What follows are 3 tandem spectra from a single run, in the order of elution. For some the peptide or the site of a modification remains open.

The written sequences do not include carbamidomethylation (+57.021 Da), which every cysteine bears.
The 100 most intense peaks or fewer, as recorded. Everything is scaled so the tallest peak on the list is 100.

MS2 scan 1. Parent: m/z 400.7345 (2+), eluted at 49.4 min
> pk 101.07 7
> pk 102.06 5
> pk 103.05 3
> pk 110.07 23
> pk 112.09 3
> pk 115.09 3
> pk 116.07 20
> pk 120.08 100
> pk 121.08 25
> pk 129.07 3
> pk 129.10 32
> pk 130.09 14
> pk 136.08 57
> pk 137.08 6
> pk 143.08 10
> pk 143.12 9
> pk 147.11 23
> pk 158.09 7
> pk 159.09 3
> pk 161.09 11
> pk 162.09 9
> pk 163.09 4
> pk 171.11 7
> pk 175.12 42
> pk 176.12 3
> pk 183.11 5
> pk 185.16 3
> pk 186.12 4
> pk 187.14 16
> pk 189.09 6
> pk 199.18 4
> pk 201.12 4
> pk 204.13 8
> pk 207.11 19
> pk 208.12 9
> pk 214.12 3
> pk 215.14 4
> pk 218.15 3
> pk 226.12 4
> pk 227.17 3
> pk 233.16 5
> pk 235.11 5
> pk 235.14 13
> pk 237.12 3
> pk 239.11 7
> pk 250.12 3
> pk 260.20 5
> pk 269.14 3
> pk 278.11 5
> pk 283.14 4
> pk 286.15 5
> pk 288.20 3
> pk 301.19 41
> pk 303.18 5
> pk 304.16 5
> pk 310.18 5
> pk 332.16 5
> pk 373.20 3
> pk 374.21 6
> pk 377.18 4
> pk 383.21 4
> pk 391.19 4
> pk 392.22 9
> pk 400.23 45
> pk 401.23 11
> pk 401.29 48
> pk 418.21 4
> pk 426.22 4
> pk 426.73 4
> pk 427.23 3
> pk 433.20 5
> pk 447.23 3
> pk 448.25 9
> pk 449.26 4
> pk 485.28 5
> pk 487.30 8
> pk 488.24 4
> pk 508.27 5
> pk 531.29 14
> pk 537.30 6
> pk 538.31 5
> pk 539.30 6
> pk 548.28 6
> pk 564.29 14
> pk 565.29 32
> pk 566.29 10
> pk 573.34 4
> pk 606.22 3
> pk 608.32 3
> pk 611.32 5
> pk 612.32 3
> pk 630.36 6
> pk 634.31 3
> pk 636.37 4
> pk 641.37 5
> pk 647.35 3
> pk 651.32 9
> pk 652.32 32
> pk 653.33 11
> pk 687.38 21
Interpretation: IGVIT[+27.9949]NR
Assignment confidence: 0.40
Peak annotations: {"112.09": "imm. R-NH3", "143.12": "a2", "158.09": "y1-NH3", "171.11": "b2", "175.12": "y1", "176.12": "y1 isotope", "392.22": "p-NH3 2+", "418.21": "y3", "531.29": "y4", "630.36": "y5", "687.38": "y6"}

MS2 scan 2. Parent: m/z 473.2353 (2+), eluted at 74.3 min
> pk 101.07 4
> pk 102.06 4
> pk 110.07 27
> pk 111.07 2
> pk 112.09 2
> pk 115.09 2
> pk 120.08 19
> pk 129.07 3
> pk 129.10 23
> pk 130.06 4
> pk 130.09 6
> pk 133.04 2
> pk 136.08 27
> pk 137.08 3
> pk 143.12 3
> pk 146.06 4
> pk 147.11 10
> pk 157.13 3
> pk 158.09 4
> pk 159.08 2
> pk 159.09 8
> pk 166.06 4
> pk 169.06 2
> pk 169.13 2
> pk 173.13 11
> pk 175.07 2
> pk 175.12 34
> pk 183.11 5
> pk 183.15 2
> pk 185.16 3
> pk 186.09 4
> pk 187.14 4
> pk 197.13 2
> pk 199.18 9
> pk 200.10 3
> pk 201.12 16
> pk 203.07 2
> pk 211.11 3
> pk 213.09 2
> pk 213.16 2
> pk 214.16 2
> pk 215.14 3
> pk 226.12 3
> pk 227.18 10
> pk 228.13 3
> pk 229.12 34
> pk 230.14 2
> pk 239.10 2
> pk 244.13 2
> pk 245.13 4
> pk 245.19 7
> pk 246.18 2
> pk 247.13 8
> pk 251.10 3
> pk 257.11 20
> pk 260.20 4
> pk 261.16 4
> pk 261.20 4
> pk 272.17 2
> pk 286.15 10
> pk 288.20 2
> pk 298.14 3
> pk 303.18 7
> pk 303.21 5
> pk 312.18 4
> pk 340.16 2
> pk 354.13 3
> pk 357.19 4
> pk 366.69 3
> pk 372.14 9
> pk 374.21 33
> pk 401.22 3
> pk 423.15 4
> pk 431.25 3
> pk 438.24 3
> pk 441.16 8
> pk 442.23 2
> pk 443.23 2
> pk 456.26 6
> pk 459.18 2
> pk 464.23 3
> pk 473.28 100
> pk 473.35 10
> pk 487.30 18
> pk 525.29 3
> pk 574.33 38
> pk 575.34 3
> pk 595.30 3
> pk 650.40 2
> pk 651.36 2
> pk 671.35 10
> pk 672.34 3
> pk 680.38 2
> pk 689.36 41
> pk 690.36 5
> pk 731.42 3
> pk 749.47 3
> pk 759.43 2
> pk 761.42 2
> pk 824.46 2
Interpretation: [+27.9949]-DIDSLAQR
Assignment confidence: 0.85
Mass error: -0.3 ppm | Bond coverage: 6 of 7 | From protein: Protein ERGIC-53 (Lman1, Q9D0F3)
Peak annotations: {"101.07": "imm. Q", "112.09": "imm. R-NH3", "158.09": "y1-NH3", "173.13": "internal SL-CO", "175.07": "internal DS-CO", "175.12": "y1", "183.11": "internal SL-H2O", "200.10": "internal AQ", "201.12": "internal SL", "203.07": "internal DS", "229.12": "a2", "239.10": "b2-H2O", "257.11": "b2", "286.15": "y2-NH3", "303.18": "y2", "354.13": "b3-H2O", "357.19": "y3-NH3", "372.14": "b3", "374.21": "y3", "441.16": "b4-H2O", "459.18": "b4", "464.23": "p-H2O 2+", "487.30": "y4", "574.33": "y5", "575.34": "y5 isotope", "671.35": "y6-H2O", "689.36": "y6", "690.36": "y6 isotope"}

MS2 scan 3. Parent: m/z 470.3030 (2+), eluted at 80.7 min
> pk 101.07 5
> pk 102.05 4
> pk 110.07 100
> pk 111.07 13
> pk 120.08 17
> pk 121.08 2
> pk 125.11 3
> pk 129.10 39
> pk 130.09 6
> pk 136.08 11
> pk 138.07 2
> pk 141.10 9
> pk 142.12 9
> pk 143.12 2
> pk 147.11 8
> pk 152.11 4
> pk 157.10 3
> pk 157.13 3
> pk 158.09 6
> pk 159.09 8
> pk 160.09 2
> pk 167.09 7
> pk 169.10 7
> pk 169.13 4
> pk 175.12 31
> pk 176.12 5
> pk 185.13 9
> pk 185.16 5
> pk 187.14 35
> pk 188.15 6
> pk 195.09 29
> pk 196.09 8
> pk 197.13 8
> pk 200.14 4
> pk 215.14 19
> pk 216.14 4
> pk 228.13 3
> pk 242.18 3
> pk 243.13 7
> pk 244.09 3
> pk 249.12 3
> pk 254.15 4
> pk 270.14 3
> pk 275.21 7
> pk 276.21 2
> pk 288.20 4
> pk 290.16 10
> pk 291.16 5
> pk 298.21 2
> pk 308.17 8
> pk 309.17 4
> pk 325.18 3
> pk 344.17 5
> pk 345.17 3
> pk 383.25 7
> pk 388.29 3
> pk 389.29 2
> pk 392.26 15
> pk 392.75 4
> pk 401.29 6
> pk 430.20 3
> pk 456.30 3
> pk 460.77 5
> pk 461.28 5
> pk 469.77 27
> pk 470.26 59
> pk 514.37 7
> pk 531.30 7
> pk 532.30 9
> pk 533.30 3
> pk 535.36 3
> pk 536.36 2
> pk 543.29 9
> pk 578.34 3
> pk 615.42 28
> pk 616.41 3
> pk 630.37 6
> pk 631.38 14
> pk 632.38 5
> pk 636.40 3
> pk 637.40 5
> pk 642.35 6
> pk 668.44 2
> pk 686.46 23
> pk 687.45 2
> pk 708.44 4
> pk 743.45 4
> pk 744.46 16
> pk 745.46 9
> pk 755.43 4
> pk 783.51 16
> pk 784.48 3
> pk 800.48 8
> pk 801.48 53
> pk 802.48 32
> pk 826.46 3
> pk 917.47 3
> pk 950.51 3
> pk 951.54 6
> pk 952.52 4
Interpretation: K[+27.9949]PATLLLR
Assignment confidence: 0.65
Lower-ranked matches: [+27.9949]-KPATLLLR, probability 0.25
From protein: Tapasin (Tapbp, Q9R233)
Peak annotations (best match): {"129.10": "a1", "158.09": "y1-NH3", "175.12": "y1", "176.12": "y1 isotope", "254.15": "b2", "270.14": "internal PAT", "288.20": "y2", "325.18": "b3", "383.25": "b7 2+", "392.26": "y7 2+", "401.29": "y3", "514.37": "y4", "615.42": "y5", "668.44": "y6-H2O", "686.46": "y6", "783.51": "y7"}

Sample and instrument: This one is from Mus musculus. Sample details: genotype: wild type; material: spleen; extract: integral membrane fraction (carbonate-extracted); time: adult. Protease: trypsin.